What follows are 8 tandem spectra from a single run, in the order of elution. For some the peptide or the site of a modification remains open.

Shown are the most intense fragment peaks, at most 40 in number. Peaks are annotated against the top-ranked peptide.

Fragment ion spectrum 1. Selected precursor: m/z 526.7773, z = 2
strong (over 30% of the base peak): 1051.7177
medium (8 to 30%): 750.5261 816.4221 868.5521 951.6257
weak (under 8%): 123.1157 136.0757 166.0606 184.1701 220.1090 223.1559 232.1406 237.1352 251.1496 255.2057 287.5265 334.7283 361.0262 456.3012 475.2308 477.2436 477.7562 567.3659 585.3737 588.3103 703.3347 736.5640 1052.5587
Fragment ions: 232.1406 (y2); 475.2308 (y5); 588.3103 (y6); 703.3347 (y7); 816.4221 (y8); 477.2436 (y9^2); 237.1352 (b2)
Sequences that fit:
1. VHIDIGADGR	0.90
Modified residues: none | Chemical formula: C44H73N15O15 | Calculated mass: 1051.5411 Da | Precursor mass error: -1.0 ppm

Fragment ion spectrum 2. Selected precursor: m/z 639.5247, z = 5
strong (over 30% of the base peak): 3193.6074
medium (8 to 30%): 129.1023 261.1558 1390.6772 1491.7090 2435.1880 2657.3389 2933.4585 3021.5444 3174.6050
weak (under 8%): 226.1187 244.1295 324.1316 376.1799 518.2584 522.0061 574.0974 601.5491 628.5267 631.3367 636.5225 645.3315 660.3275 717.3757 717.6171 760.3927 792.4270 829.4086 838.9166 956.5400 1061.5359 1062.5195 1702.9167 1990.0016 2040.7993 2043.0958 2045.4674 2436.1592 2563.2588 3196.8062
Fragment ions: none
Sequences that fit: no peptide assigned

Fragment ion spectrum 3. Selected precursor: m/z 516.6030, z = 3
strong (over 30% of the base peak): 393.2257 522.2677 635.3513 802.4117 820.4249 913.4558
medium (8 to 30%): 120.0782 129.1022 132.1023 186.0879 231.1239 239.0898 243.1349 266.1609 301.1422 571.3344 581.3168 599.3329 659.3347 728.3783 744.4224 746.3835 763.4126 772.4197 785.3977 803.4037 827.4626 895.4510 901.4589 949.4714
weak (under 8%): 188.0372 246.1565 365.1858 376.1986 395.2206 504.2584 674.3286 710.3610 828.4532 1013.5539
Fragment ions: 246.1565 (y2); 393.2257 (y3); 522.2677 (y4); 635.3513 (y5); 763.4126 (y6); 820.4249 (y7); 949.4714 (y8); 710.3610 (y12^2); 266.1609 (b2); 599.3329 (b5); 728.3783 (b6); 785.3977 (b7); 913.4558 (b8); 376.1986 (y3-NH3); 504.2584 (y4-H2O); 746.3835 (y6-NH3); 803.4037 (y7-NH3); 395.2206 (b3-H2O); 581.3168 (b5-H2O); 895.4510 (b8-H2O); 571.3344 (a5); 186.0879 (GQ internal); 243.1349 (LE internal)
Sequences that fit:
1. KHFSVEGQLEFRA	0.99
Modified residues: none | Chemical formula: C70H106N20O20 | Calculated mass: 1546.7892 Da | Precursor mass error: -1.3 ppm

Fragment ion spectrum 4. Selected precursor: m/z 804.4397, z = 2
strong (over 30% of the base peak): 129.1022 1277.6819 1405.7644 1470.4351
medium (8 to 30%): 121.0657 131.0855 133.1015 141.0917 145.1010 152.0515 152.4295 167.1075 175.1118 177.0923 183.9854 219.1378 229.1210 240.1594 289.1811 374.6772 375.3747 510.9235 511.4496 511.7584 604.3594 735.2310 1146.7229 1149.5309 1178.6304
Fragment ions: none
Sequences that fit: not identified

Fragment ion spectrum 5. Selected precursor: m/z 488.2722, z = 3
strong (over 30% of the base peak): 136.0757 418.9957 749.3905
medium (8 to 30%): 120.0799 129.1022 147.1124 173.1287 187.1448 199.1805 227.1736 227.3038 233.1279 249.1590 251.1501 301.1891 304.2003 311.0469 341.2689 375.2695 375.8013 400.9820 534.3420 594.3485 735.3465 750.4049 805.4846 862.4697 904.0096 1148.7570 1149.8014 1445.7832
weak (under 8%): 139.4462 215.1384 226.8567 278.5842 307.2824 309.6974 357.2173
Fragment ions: none
Sequences that fit: unidentified

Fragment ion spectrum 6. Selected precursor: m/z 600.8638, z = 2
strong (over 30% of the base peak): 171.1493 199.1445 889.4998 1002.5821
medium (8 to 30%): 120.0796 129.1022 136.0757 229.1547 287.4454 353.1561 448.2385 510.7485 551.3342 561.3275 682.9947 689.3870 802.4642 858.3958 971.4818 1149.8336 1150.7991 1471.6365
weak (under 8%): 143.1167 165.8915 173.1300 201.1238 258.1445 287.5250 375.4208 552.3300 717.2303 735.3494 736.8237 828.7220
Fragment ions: 448.2385 (y4); 561.3275 (y5); 689.3870 (y6); 802.4642 (y7); 889.4998 (y8); 1002.5821 (y9); 551.3342 (y10^2); 199.1445 (b2); 129.1022 (y1-H2O); 258.1445 (y2-H2O); 171.1493 (a2); 173.1300 (IS-CO internal); 201.1238 (IS internal)
Sequences that fit:
1. VVISLQLTAEK	0.99
Modified residues: none | Chemical formula: C54H97N13O17 | Calculated mass: 1199.7125 Da | Precursor mass error: +0.4 ppm

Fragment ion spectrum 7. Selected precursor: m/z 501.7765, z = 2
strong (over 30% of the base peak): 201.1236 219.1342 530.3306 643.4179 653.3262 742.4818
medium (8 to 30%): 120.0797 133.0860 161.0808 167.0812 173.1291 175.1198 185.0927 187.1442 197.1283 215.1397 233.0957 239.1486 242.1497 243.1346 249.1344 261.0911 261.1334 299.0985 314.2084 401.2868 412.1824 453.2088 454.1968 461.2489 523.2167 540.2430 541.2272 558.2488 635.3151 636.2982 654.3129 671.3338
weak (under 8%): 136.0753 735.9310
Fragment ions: none
Sequences that fit: unknown

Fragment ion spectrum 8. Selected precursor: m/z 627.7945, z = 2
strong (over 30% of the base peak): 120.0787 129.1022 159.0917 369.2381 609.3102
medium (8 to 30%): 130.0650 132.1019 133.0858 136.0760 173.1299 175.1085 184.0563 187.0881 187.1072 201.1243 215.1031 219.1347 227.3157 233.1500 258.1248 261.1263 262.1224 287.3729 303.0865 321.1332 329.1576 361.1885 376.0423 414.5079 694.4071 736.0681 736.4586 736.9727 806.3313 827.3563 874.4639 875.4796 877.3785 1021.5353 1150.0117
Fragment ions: none
Sequences that fit: unassigned

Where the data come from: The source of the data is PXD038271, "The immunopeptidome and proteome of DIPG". The biological material was derived from Homo sapiens. Cell pellets lysed in IGEPAL buffer; serial immunoaffinity capture (BB7.2 then W6/32); acid elution, 5 kDa filter, C18 desalting, iRT spike; nanoLC-MS/MS on Q Exactive Plus, DDA, HCD. Experimental condition: strain: SU-DIPG43; material: cultured cells; health: diffuse intrinsic pontine glioma; medium: tumor stem medium; extract: HLA-A2 peptide pull-down (BB7.2); method: Q Exactive Plus, nanoLC-MS/MS DDA. Was there a digestion step? No, the peptides were measured without protease treatment.